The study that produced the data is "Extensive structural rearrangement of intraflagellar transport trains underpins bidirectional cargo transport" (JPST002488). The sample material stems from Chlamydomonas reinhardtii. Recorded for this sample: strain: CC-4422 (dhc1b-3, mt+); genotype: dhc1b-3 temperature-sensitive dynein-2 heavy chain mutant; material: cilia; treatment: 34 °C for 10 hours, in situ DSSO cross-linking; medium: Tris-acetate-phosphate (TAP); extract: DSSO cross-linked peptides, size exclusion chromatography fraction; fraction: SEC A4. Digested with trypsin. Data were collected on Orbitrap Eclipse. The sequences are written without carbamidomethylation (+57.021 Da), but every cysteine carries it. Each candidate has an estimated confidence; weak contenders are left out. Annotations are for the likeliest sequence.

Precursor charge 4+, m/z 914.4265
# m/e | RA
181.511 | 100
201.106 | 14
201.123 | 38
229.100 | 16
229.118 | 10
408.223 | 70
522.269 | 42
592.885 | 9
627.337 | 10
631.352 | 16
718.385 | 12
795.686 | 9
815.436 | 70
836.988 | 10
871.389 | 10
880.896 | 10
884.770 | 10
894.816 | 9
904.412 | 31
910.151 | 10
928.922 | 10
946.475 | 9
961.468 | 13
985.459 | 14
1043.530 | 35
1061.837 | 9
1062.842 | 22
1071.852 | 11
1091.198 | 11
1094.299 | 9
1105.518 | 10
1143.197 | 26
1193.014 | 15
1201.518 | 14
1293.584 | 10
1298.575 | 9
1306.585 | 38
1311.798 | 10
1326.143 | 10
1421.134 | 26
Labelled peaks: 408.223: y9^2, 815.436: y9, 522.269: y11^2, 201.123: a2, 1306.585: b26^2, 1043.530: y11, 631.352: y7, 229.100: int PM, 1193.014: b24-NH3^2, 201.106: int PM-CO, 1201.518: b24^2, 718.385: y8, 871.389: b26^3, 627.337: y13^2, 229.118: b2, 1061.837: y32^3, 946.475: y10
Hits:
1. DIGGEGDPYTPHANGDGDRASFATPLPMPSGASVAAR (about even)
Precursor neutral mass: 3653.677 Da